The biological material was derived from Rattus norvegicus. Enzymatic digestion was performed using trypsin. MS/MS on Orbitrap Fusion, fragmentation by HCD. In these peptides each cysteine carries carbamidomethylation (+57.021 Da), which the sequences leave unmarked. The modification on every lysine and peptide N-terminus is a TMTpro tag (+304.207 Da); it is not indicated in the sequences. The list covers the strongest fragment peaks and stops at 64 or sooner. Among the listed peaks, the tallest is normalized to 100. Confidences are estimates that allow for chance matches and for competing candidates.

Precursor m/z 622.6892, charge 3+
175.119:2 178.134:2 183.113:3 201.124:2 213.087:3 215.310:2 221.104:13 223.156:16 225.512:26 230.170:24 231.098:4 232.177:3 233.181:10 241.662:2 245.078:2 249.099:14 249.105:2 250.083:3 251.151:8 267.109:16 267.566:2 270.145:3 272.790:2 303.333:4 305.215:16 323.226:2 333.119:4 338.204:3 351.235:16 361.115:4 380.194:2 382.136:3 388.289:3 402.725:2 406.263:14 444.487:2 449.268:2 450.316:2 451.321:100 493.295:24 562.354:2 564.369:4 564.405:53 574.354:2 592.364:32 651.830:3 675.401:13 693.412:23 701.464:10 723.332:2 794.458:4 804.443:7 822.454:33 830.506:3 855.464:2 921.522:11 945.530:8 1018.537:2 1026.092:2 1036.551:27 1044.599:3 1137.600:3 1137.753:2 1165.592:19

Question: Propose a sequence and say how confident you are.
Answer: TSVTEVDEHIK (prob. 0.99)

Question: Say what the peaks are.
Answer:
451.321  y1
564.405  y2
701.464  y3
351.235  y3^2
830.506  y4
945.530  y5
1044.599  y6
406.263  b1
493.295  b2
592.364  b3
693.412  b4
822.454  b5
921.522  b6
1036.551  b7
1165.592  b8
651.830  b9^2
574.354  b3-18
675.401  b4-18
804.443  b5-18
1018.537  b7-18
564.369  a3
794.458  a5
1137.600  a8
183.113  int(VT-18)
201.124  int(VT)
213.087  int(TE-18)
223.156  int(HI-28)
231.098  int(TE)
245.078  int(DE)
249.099  int(EH-18)
251.151  int(HI)
267.109  int(EH)
380.194  int(EHI)
382.136  int(DEH)
305.215  intact tag

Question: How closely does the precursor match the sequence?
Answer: Theoretical m/z 622.6870; mass error +3.6 ppm.

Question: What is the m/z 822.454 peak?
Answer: The peak at m/z 822.454 is the ion b5, which here means the first 5 residues (TSVTE), charge 1+.